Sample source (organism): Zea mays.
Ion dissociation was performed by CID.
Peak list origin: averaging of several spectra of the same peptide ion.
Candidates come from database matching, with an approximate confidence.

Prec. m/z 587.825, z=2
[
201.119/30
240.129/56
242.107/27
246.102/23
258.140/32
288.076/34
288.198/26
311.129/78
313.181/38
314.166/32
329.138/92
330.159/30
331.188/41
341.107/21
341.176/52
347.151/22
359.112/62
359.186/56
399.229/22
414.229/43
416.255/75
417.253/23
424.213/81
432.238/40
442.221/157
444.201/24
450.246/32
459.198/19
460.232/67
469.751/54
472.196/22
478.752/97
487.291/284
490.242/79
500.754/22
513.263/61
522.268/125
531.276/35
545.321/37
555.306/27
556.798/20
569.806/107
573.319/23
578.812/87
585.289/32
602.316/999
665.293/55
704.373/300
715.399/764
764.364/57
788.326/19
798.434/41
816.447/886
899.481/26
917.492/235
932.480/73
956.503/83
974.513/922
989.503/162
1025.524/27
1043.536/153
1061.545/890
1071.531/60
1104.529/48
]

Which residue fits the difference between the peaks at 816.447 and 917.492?
That is a gap of 101.045, so it matches threonine (T) (residue mass 101.048).

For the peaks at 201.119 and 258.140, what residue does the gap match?
Here the gap is 57.021, a match for glycine (G) with its residue mass of 57.021.

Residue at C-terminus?
R = arginine.

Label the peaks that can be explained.
288.198 y2 +LR, 416.255 y3 +Q, 487.291 y4 +A, 602.316 y5 +D, 715.399 y6 +I, 816.447 y7 +T, 917.492 y8 +T, 974.513 y9 +G, 1061.545 y10 +S, 531.276 y10++, 201.119 b2 +IS, 258.140 b3 +G, 359.186 b4 +T, 460.232 b5 +T, 573.319 b6 +I, 399.229 y3-NH3, 585.289 y5-NH3, 798.434 y7-H2O, 899.481 y8-H2O, 450.246 y8-H2O++, 956.503 y9-H2O, 478.752 y9-H2O++, 1043.536 y10-H2O, 522.268 y10-H2O++, 240.129 b3-H2O, 341.176 b4-H2O, 442.221 b5-H2O, 555.306 b6-H2O, 331.188 a4, 432.238 a5, 545.321 a6, 578.812 precursor-H2O++, 246.102 internal SGT, 313.181 internal AQL, 330.159 internal TID, 347.151 internal SGTT, 417.253 y3 isotope

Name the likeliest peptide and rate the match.
ISGTTIDAQLR [very strong, 99%]